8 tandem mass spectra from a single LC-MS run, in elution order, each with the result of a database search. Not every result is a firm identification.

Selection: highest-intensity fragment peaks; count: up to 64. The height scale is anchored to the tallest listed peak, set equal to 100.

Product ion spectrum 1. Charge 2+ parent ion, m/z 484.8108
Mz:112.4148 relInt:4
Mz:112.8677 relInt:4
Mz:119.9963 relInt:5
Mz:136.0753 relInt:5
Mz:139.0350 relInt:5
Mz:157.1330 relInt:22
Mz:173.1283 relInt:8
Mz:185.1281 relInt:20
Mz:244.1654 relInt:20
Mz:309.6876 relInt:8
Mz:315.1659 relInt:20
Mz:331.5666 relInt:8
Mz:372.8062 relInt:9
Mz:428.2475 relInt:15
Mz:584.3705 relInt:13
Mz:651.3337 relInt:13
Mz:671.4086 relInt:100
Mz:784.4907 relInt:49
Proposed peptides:
* LAISGK[Acetyl]LPK: highly likely, 85%
* none of these: less likely, 15%
Precursor mass error: +0.4 ppm
Explained intensity: 79%
Measured neutral mass: 967.607 Da
Peak assignments:
  671.4086 y6
  784.4907 y7
  157.1330 a2
  244.1654 y2
  315.1659 int(SGK[Acetyl])
  185.1281 b2
  428.2475 int(ISGK[Acetyl])
  584.3705 y5

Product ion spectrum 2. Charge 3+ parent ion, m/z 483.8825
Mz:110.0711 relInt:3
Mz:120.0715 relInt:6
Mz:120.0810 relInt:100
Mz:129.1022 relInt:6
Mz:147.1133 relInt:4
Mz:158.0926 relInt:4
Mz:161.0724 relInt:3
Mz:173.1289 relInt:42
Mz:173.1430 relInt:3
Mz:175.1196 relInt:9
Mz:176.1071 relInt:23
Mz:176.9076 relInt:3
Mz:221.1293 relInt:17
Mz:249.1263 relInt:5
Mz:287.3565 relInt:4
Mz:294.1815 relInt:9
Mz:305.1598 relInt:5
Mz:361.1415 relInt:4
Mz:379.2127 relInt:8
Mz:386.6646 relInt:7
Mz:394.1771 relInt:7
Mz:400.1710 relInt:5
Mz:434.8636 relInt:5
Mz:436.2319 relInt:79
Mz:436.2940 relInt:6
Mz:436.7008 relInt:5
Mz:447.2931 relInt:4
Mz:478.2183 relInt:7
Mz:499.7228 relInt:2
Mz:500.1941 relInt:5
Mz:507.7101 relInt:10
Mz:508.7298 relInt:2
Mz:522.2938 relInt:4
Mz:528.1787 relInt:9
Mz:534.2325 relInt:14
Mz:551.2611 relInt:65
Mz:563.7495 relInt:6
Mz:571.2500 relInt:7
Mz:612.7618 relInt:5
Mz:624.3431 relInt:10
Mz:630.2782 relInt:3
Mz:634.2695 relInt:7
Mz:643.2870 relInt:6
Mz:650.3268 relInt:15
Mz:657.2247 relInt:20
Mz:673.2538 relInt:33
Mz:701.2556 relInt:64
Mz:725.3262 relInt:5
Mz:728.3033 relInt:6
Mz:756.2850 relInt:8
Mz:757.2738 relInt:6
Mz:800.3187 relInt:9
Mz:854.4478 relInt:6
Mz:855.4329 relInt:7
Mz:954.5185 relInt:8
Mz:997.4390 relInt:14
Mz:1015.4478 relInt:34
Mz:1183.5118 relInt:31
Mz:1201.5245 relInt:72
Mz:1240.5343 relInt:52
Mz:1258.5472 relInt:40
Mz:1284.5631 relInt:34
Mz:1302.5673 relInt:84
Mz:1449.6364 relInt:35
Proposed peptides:
* FTGEVEVVDGGFR and a calcium ion in place of two protons (+37.947 Da), position not fixed by the fragments: highly likely, 90%
Measured neutral mass: 1448.626 Da
Peak assignments:
  120.0810 imm. F
  1302.5673 y12
  436.2319 y4
  1201.5245 y11
  551.2611 y5
  701.2556 b6
  1449.6364 precursor
  1284.5631 y12-18
  1015.4478 y9
  673.2538 a6
  1183.5118 y11-18
  221.1293 a2
  650.3268 y6
  997.4390 y9-18
  534.2325 y5-17
  175.1196 y1
  800.3187 b7
  379.2127 y3
  478.2183 precursor-17^3
  563.7495 y10-18^2
  643.2870 y12-17^2
  305.1598 y2-17
  725.3262 precursor^2
  249.1263 b2
  434.8636 y12^3
  158.0926 y1-17
  499.7228 y9-17^2

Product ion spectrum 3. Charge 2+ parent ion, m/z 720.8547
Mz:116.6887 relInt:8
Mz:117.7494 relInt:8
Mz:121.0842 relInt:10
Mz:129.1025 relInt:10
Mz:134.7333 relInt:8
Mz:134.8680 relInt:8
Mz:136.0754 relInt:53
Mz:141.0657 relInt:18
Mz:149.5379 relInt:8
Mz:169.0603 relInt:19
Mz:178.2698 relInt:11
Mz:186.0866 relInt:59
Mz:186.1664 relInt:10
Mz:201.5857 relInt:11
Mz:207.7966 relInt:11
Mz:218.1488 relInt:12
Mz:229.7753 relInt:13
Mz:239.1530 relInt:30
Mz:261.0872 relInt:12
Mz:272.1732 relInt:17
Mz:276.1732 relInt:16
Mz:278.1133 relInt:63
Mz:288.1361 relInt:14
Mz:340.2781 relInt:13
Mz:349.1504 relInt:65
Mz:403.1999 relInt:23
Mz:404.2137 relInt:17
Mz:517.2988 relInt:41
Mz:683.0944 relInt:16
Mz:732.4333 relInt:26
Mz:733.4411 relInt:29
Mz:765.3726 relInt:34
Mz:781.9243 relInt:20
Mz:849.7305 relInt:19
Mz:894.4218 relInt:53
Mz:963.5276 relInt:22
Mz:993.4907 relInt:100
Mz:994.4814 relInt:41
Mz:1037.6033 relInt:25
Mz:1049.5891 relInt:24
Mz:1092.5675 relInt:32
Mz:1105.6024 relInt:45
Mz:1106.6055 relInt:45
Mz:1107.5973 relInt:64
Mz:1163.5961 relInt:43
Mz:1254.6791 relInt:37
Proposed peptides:
* YNAVVEIW[Dioxidation]TDAK: highly likely, 85%
* none of these: less likely, 15%
Precursor mass error: +1.1 ppm
Explained intensity: 38%
Measured neutral mass: 1439.695 Da
Peak assignments:
  993.4907 y8
  349.1504 b3
  278.1133 b2
  136.0754 imm. Y
  894.4218 y7
  1163.5961 y10
  765.3726 y6
  1092.5675 y9
  261.0872 b2-17
  218.1488 y2
  129.1025 y1-18

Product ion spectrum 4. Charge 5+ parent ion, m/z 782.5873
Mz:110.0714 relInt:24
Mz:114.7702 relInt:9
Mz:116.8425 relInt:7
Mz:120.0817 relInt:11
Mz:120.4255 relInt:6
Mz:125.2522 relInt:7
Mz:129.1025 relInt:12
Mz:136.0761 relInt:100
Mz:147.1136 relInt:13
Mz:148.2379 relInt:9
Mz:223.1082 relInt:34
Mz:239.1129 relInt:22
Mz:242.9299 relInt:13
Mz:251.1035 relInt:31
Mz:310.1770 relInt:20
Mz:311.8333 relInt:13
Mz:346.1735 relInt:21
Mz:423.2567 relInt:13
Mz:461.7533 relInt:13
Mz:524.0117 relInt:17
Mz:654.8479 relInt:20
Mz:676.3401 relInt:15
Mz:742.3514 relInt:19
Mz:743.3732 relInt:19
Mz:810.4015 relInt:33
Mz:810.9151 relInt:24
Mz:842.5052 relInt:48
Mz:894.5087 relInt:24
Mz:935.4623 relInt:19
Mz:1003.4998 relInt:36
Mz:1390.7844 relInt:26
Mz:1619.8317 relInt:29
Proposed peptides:
* YSLFDITHQPELC[Carbamidomethyl]AYVTHLPVDNYHTDAAILYK as its M+1 isotope: about even, 60%
* none of these: about even, 40%
Measured neutral mass: 3907.900 Da (M+1 peak)
Peak assignments:
  136.0761 imm. Y
  223.1082 a2
  810.4015 y14^2
  251.1035 b2
  1619.8317 y14
  110.0714 imm. H
  894.5087 y8
  239.1129 int(TH)
  346.1735 b3-18
  310.1770 y2
  935.4623 y16^2
  147.1136 y1
  423.2567 y3
  129.1025 y1-18
  120.0817 imm. F

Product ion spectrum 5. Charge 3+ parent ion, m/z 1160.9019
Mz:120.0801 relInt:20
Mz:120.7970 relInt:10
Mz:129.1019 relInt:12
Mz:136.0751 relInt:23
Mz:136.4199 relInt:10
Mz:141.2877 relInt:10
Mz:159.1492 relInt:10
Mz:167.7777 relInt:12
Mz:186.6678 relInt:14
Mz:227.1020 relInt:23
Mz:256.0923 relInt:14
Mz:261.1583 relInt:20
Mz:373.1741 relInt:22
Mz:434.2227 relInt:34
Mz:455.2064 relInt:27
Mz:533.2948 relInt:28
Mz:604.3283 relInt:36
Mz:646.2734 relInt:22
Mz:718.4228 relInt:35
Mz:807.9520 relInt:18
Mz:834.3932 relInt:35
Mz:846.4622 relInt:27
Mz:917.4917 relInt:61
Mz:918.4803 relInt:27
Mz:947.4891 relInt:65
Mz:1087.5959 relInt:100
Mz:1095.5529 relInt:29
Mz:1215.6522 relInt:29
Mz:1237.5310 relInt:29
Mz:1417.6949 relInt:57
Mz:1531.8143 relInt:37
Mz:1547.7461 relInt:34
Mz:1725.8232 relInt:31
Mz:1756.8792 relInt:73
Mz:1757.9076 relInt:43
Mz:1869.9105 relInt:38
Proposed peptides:
* IKGDEQYIFGDC[Carbamidomethyl]AINPELDSQGLAEIAVESAK: highly likely, 90%
Precursor mass error: +2.1 ppm
Explained intensity: 58%
Measured neutral mass: 3479.684 Da
Peak assignments:
  1087.5959 y11
  1756.8792 y17
  947.4891 b8
  917.4917 y9
  1417.6949 y14
  604.3283 y6
  834.3932 b7
  434.2227 y4
  1215.6522 y12
  533.2948 y5
  846.4622 y8
  136.0751 imm. Y
  227.1020 int(PE)
  261.1583 int(IF)
  120.0801 imm. F
  129.1019 y1-18

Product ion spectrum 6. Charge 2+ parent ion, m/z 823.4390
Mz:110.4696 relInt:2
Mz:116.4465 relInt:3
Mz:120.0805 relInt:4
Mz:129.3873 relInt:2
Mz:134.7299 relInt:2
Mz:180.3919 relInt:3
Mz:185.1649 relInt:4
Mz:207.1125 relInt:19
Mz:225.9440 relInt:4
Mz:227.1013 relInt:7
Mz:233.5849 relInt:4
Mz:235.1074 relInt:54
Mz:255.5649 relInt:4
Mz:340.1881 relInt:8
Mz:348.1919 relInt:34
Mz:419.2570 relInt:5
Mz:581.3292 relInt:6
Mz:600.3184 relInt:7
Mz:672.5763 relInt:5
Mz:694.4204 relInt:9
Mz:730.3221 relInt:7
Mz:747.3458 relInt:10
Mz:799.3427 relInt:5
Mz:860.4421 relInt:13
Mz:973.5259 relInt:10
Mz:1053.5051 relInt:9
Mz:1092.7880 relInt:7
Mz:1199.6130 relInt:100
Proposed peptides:
* SFLVPEILQIDEDK: highly likely, 90%
Precursor mass error: +1.5 ppm
Explained intensity: 80%
Measured neutral mass: 1644.863 Da
Peak assignments:
  1199.6130 y10
  235.1074 b2
  348.1919 b3
  207.1125 a2
  860.4421 y7
  973.5259 y8
  747.3458 y6
  340.1881 int(PEI)
  227.1013 int(PE)
  600.3184 y10^2
  730.3221 y6-17
  581.3292 int(PEILQ)
  120.0805 imm. F

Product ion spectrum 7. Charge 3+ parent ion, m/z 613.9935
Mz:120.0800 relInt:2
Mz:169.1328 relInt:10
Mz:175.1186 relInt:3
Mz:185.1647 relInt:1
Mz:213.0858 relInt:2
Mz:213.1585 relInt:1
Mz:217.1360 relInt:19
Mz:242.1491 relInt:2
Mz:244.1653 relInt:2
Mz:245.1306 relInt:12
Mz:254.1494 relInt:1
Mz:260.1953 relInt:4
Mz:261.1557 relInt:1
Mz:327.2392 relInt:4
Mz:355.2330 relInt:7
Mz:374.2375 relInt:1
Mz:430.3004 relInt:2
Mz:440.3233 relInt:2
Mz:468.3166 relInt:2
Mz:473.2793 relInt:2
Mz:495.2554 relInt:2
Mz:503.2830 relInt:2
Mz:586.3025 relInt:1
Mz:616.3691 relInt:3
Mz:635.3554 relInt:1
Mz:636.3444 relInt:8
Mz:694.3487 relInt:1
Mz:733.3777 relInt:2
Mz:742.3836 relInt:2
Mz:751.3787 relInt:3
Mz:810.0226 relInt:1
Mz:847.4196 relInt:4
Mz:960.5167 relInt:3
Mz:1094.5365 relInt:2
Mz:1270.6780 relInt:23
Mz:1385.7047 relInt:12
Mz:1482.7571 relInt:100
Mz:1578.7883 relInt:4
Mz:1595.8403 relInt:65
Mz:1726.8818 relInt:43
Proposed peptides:
* IMLPDVTIALDYALNR + a sodium ion in place of a proton (+21.982 Da) (site open): highly likely, 90%
Measured neutral mass: 1838.959 Da
Peak assignments:
  1482.7571 y13
  1595.8403 y14
  1726.8818 y15
  1270.6780 y11
  217.1360 a2
  1385.7047 y12
  245.1306 b2
  636.3444 y5
  175.1186 y1
  213.0858 int(PD)
  473.2793 y4
  586.3025 y10^2

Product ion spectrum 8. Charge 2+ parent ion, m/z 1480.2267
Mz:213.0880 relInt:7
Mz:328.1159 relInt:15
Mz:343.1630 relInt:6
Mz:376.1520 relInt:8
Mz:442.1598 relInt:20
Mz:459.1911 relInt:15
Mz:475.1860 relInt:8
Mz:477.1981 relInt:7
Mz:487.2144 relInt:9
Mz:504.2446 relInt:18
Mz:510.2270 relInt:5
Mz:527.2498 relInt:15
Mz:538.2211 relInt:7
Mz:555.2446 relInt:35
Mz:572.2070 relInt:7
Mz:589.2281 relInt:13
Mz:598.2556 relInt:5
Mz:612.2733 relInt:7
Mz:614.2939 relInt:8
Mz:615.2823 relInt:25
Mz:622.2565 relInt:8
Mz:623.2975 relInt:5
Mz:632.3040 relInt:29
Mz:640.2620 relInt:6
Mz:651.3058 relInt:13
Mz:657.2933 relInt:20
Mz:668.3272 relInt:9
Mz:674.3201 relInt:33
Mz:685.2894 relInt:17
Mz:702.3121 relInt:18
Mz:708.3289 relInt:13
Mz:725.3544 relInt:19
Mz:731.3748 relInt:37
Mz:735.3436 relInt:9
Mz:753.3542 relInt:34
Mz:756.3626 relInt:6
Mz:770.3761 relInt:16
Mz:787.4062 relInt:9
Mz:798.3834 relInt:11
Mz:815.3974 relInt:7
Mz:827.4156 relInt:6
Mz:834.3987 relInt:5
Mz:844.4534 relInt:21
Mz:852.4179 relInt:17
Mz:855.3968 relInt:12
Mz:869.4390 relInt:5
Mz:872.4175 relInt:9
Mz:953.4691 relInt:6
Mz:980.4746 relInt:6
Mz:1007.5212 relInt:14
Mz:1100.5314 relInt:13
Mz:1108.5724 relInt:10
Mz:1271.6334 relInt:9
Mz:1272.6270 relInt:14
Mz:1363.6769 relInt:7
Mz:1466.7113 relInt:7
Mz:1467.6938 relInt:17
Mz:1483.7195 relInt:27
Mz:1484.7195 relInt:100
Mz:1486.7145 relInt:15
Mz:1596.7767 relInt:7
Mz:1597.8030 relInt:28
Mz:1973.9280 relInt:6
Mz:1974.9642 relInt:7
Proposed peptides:
* FPDDNLLGIDYVIPDYTYLVQNQDK as its M+1 isotope: almost certain, 99%
Explained intensity: 65%
Measured neutral mass: 2958.439 Da (M+1 peak)
Peak assignments:
  1484.7195 y12 isotope
  731.3748 y6
  555.2446 int(PDDNL)
  753.3542 int(PDYTYL)
  674.3201 a6
  632.3040 y5
  1483.7195 y12
  615.2823 y5-17
  844.4534 y7
  442.1598 int(PDDN)
  702.3121 b6
  504.2446 y4
  685.2894 b6-17
  328.1159 int(PDD)
  1272.6270 y10 isotope
  1007.5212 y8
  1100.5314 b10
  589.2281 b5
  855.3968 b8-17
  1108.5724 y9
  668.3272 int(PDDNLL)
  787.4062 a7
  487.2144 y4-17
  1271.6334 y10
  872.4175 b8
  614.2939 y5-18
  475.1860 b4
  376.1520 int(PDY)
  572.2070 b5-17
  815.3974 b7
  477.1981 int(PDYT)
  640.2620 int(PDYTY)
  343.1630 int(DNL)

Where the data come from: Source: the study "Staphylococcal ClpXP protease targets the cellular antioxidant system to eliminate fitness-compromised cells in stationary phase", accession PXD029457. The sample was prepared from Staphylococcus aureus. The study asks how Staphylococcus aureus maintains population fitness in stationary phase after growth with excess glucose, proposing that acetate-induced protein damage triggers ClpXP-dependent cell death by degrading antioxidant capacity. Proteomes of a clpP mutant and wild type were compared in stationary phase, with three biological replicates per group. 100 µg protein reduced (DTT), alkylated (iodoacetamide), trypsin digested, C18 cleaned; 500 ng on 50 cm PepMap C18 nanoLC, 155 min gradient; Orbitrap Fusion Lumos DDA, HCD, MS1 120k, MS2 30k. Digestion was done with trypsin. Which instrument? Orbitrap Fusion Lumos.